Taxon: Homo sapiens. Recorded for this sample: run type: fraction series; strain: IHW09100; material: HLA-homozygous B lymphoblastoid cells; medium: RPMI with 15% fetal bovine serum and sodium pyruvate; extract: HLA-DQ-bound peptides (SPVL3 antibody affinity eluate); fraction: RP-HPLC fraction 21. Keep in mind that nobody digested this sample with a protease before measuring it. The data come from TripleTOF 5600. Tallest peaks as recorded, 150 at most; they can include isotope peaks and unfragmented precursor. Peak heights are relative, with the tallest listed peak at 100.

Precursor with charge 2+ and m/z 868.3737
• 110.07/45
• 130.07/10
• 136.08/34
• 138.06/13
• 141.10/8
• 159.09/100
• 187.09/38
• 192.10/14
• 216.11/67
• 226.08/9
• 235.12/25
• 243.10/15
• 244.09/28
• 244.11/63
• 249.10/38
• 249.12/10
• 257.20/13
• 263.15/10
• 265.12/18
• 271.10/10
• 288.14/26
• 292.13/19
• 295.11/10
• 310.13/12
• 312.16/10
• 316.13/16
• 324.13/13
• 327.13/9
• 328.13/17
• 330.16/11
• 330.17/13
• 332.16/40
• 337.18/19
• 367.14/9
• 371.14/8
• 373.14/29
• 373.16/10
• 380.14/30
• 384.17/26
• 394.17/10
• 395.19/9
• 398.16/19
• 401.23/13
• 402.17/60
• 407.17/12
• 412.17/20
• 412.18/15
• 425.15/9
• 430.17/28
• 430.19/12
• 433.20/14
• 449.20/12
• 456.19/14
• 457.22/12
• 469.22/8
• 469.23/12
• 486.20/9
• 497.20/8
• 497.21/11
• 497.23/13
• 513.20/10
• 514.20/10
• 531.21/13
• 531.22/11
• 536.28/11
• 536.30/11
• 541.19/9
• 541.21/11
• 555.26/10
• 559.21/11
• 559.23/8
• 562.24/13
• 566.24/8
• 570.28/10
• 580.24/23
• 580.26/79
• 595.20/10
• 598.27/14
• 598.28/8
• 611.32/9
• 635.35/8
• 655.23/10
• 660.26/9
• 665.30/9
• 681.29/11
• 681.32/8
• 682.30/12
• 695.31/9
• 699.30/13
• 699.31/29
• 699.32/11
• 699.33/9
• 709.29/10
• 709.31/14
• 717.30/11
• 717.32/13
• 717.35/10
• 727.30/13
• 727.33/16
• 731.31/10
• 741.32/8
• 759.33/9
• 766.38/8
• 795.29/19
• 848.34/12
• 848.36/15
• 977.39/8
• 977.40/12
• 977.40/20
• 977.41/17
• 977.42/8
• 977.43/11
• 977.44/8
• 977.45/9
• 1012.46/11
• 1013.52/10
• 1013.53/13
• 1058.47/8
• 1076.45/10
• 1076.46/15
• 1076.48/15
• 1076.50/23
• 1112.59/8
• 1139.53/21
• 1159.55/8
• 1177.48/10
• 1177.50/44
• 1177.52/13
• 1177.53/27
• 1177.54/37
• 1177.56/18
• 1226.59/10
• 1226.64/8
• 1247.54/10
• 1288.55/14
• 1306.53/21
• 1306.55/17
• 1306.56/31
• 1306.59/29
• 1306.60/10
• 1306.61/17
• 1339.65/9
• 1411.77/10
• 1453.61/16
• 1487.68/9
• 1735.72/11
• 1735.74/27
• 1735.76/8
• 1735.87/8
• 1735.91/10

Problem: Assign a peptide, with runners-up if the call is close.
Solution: GEGWETVEMHPAYTE
Chance of being right: 99%

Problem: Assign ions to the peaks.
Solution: 110.07 -> H immonium, 136.08 -> Y immonium, 159.09 -> W immonium, 226.08 -> b(3)-H2O, 244.09 -> b(3), 249.10 -> y(2), 312.16 -> internal-ETV-H2O, 330.16 -> internal-ETV, 332.16 -> internal-PAY, 394.17 -> y(3)-H2O, 402.17 -> a(4), 412.17 -> y(3), 430.17 -> b(4), 469.22 -> internal-HPAY, 497.21 -> internal-VEMH, 531.22 -> a(5), 541.21 -> b(5)-H2O, 559.21 -> b(5), 562.24 -> y(5)-H2O, 580.26 -> y(5), 660.26 -> b(6), 699.31 -> y(6)-H2O, 717.32 -> y(6), 741.32 -> b(7)-H2O, 759.33 -> b(7), 848.36 -> y(7), 977.40 -> y(8), 1058.47 -> y(9)-H2O, 1076.46 -> y(9), 1177.52 -> y(10), 1288.55 -> y(11)-H2O, 1306.55 -> b(12)-H2O, 1306.56 -> y(11), 1735.72 -> precursor

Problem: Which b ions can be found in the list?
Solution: b3, b4, b5, b6 and b7.

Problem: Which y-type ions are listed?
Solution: y2, y3, y5, y6, y7, y8, y9, y10 and y11.